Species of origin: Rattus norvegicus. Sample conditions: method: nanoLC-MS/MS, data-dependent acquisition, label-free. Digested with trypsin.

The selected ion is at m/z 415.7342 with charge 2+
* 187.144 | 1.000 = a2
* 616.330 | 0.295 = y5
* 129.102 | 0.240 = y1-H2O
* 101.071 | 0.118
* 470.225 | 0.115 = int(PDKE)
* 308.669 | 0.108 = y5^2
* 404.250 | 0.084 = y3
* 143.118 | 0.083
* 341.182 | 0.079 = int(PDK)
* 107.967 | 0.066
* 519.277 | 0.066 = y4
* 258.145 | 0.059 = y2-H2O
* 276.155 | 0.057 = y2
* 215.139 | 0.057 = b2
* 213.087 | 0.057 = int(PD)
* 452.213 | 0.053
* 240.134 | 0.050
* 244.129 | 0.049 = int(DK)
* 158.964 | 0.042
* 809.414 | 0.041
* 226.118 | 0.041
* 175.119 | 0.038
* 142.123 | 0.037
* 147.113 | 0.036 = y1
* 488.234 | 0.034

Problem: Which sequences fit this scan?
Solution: TLPDKEK (very strong, 99%)

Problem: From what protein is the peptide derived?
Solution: Albumin (Alb, P02770), residues 539 to 545.

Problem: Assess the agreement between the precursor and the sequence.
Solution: The m/z calculates to 415.7345, so the error is -0.8 ppm.

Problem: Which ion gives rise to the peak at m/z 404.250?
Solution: m/z 404.250 corresponds to y3, i.e. the last 3 residues (KEK), charge 1+.

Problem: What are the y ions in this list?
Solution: y1, y2, y3, y4 and y5.